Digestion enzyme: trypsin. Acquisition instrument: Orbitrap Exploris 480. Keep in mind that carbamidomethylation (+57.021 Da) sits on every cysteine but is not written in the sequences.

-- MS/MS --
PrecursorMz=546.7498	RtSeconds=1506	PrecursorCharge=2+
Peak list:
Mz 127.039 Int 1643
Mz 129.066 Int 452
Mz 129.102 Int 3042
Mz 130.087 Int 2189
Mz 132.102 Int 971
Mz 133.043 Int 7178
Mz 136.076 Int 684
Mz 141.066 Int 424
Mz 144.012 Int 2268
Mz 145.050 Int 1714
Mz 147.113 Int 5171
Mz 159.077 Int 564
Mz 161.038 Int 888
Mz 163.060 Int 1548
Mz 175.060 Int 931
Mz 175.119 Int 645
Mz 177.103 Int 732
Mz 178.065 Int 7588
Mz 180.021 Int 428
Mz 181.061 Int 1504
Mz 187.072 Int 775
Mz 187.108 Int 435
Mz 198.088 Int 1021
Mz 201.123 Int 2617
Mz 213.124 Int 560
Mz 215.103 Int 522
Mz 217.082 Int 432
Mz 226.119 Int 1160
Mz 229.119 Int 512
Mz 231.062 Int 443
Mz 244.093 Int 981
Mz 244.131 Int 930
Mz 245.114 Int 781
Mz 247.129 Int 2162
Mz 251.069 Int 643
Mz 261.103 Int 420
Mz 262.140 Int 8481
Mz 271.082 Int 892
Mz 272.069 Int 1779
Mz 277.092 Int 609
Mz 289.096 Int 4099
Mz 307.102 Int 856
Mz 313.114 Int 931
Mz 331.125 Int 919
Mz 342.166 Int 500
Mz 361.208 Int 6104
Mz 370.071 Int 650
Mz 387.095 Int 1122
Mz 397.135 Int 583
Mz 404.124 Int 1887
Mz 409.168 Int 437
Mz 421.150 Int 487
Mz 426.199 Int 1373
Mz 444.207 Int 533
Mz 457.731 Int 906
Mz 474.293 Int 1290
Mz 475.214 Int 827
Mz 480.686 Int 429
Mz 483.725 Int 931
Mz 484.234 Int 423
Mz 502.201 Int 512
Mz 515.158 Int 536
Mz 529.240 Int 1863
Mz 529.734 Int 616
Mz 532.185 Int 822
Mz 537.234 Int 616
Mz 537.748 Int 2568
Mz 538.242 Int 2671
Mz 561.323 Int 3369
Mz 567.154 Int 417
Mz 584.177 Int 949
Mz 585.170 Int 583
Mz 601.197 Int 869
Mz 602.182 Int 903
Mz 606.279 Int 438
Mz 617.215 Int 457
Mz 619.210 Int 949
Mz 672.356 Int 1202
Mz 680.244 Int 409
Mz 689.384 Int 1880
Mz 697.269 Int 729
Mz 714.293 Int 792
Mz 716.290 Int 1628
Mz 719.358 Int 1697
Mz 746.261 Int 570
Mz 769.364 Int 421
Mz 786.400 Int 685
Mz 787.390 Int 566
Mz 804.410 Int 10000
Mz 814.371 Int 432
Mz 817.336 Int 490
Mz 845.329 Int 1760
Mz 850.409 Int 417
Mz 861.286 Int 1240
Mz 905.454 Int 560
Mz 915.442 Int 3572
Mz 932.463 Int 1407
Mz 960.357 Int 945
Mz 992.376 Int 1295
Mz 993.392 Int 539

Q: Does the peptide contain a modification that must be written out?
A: None.

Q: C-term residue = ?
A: Lysine, written K.

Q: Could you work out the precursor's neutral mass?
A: Neutral mass: 1091.485 Da; formula: (m/z − 1.00728) × 2.

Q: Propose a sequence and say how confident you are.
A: CQDQSIVDK (confident)

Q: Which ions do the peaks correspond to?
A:
ion	m/z
y1-H2O	129.102
y1-NH3	130.087
a1	133.043
y1	147.113
internal VD-CO	187.108
internal SI	201.123
internal VD	215.103
internal QD	244.093
y2-H2O	244.131
y2-NH3	245.114
a2	261.103
y2	262.140
b2-NH3	272.069
b2	289.096
internal DQS-H2O	313.114
internal DQS	331.125
y3	361.208
b3-NH3	387.095
b3	404.124
internal DQSI	444.207
y8-H2O++	457.731
y4	474.293
b4-NH3	515.158
b4	532.185
prec-H2O++	537.748
prec-NH3++	538.242
y5	561.323
b5-NH3	602.182
b5	619.210
y6-NH3	672.356
y6	689.384
b6-H2O	714.293
y7-H2O	786.400
y7-NH3	787.390
y7	804.410
y8-NH3	915.442
y8	932.463

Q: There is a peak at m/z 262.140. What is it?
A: What appears at m/z 262.140 is y2, namely the last 2 residues (DK), charge 1+.

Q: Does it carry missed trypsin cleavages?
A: No site was missed.

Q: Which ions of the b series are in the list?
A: b2, b3, b4 and b5.